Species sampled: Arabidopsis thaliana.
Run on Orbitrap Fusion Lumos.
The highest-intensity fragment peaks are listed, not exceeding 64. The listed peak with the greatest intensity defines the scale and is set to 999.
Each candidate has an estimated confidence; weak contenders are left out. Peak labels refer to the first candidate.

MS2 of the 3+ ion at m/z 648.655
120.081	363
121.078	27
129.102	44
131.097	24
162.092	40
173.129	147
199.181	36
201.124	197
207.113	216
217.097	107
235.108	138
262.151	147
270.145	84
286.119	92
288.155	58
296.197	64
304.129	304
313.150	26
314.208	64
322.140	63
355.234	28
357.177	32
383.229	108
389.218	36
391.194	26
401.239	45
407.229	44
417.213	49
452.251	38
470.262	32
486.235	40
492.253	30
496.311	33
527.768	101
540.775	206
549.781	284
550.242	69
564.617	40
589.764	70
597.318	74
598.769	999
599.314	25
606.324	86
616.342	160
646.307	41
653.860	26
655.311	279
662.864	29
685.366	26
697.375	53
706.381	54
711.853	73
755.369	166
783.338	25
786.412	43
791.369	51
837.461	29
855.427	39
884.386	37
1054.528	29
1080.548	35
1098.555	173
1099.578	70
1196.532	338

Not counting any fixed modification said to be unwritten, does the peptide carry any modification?
Yes, record phosphorylation on S12.

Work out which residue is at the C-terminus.
R, that is, arginine.

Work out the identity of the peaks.
y2 (262.151), y3 (391.194), y5 (616.342), y6 (783.338), y7 (884.386), y9++ (550.242), y10 (1196.532), y10++ (598.769), y11++ (655.311), y12++ (711.853), y13++ (755.369), y15++ (855.427), b2 (235.108), b3 (322.140), y5-NH3 (599.314), y6-H3PO4 (685.366), y7-H3PO4 (786.412), y10-H3PO4 (1098.555), y10-H3PO4++ (549.781), y10-H2O++ (589.764), y11-H3PO4++ (606.324), y11-H2O++ (646.307), y12-H3PO4++ (662.864), y13-H3PO4++ (706.381), b2-H2O (217.097), b3-H2O (304.129), b4-H2O (417.213), a2 (207.113), internal-SL-CO (173.129), internal-SL (201.124), internal-SSL-H2O (270.145), internal-SSL (288.155), internal-LSL-H2O (296.197), internal-PSQ (313.150), internal-LSL (314.208), internal-SLSL (401.239), immonium F (120.081)

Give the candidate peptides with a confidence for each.
FSSLSLLPSQTS[+79.9663]PKESR (very strong, 98%)